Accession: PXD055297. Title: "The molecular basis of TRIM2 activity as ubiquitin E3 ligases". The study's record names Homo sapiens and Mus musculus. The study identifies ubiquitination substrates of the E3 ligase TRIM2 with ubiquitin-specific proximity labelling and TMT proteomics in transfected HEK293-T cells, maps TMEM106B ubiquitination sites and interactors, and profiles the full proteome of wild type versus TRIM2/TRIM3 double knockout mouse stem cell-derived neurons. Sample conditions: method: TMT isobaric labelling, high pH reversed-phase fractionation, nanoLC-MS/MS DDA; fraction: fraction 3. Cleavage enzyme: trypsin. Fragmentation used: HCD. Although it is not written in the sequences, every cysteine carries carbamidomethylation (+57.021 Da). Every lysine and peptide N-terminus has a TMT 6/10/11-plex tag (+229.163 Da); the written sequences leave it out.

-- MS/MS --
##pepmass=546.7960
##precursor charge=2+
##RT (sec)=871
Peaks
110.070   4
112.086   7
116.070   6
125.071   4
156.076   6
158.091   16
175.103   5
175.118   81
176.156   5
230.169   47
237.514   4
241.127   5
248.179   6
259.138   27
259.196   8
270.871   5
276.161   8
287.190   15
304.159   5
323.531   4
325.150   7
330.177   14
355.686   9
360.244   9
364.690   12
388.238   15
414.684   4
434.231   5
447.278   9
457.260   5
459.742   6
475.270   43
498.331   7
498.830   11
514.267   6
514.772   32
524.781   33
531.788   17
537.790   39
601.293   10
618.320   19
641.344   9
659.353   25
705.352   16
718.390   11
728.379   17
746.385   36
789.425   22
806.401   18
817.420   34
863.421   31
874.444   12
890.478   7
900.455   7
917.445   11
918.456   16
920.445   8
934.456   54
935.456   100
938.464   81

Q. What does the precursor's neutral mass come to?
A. The neutral mass is 1091.577 Da, from (m/z − 1.00728) × 2.

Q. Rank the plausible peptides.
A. GTSPSSATR [99%]

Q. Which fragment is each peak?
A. 175.118: y1, 230.169: intact tag, 475.270: b3, 537.790: parent-H2O++, 746.385: b6, 817.420: b7, 259.138: y2-NH3, 659.353: b5, 789.425: a7, 618.320: y6, 806.401: y8, 728.379: b6-H2O, 918.456: b8, 705.352: y7, 158.091: y1-NH3, 388.238: b2, 287.190: b1, 330.177: y3-NH3, 718.390: a6, 601.293: y6-NH3, 641.344: b5-H2O, 360.244: a2, 447.278: a3, 259.196: a1, 276.161: y2, 112.086: immonium R-NH3, 890.478: a8, 900.455: b8-H2O, 457.260: b3-H2O, 434.231: y4

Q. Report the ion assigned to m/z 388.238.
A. At m/z 388.238: b2, corresponding to the first 2 residues (GT), charge 1+.